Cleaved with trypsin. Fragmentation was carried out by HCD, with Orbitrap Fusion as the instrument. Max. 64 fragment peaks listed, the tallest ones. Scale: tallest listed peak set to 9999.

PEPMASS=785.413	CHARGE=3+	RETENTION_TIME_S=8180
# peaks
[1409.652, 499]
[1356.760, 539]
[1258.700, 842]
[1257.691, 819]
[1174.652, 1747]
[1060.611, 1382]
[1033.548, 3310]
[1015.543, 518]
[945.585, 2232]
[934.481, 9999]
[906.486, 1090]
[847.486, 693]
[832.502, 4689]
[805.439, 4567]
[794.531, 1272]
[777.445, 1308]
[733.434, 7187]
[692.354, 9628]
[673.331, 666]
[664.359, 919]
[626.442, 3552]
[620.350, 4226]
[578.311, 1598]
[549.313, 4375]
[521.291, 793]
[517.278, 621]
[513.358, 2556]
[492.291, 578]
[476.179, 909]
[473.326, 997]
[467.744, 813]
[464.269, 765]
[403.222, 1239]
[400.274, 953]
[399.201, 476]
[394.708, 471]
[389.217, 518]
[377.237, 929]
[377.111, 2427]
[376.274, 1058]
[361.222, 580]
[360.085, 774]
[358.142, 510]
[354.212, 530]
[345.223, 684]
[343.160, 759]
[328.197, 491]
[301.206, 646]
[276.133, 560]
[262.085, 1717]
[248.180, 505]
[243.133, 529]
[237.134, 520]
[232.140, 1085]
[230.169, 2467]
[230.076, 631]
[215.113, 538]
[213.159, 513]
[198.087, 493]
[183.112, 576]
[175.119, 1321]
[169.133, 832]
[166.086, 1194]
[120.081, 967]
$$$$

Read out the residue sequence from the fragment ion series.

Charge 3+ and m/z 785.413 put the neutral mass of the precursor at 2353.217 Da.

The y ladder begins at 19.018 (water plus a proton) and is read from the C-terminus:
y1 175.119: +156.101 = R
y2 232.140: +57.021 = G
y3 345.223: +113.083 = L/I
y4 492.291: +147.068 = F
y5 549.313: +57.022 = G
y6 620.350: +71.037 = A
y7 733.434: +113.084 = L/I
y8 832.502: +99.068 = V
y9 945.585: +113.083 = L/I
y10 1060.611: +115.026 = D
y11 1174.652: +114.041 = N
Last y -> MH+ (whole peptide): 1179.57 = an unassigned stretch

b series read N-terminus first; origin at a proton (1.007):
b1 377.237: +376.230 = F with the terminal +229.16
b2 464.269: +87.032 = S
b3 521.291: +57.022 = G
b4 578.311: +57.020 = G
b5 692.354: +114.043 = N
b6 805.439: +113.085 = L/I
b7 934.481: +129.042 = E
b8 1033.548: +99.067 = V
b(n) 1409.652: +376.104 = an unassigned stretch

Given the precursor mass, the b ion at 1033.548 and the y ion at 1174.652 break bonds that are 147.03 apart: M(+15.99)

Peptide matched to the spectrum: [TMT6plex]-FSGGNLEVM[Oxidation]NDLVLAGFLGR, computed mass 2353.230 Da. Note that the steps do not separate L from I.

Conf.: 99%
Annotated peaks:
* 120.081 = F immonium
* 175.119 = y1
* 213.159 = internal-LV
* 215.113 = y2-NH3
* 230.076 = internal-ND
* 230.169 = whole tag
* 232.140 = y2
* 243.133 = internal-LE
* 262.085 = internal-M[Oxidation]N
* 276.133 = internal-AGF
* 328.197 = y3-NH3
* 343.160 = internal-NDL
* 345.223 = y3
* 377.111 = internal-M[Oxidation]ND
* 377.237 = b1
* 389.217 = internal-LAGF
* 464.269 = b2
* 476.179 = internal-VM[Oxidation]ND
* 492.291 = y4
* 521.291 = b3
* 549.313 = y5
* 578.311 = b4
* 620.350 = y6
* 664.359 = a5
* 692.354 = b5
* 733.434 = y7
* 777.445 = a6
* 805.439 = b6
* 832.502 = y8
* 906.486 = a7
* 934.481 = b7
* 945.585 = y9
* 1015.543 = b8-H2O
* 1033.548 = b8
* 1060.611 = y10
* 1174.652 = y11
* 1257.691 = y12-CH4SO
* 1258.700 = y12-CH4SO iso1
* 1356.760 = y13-CH4SO
* 1409.652 = b11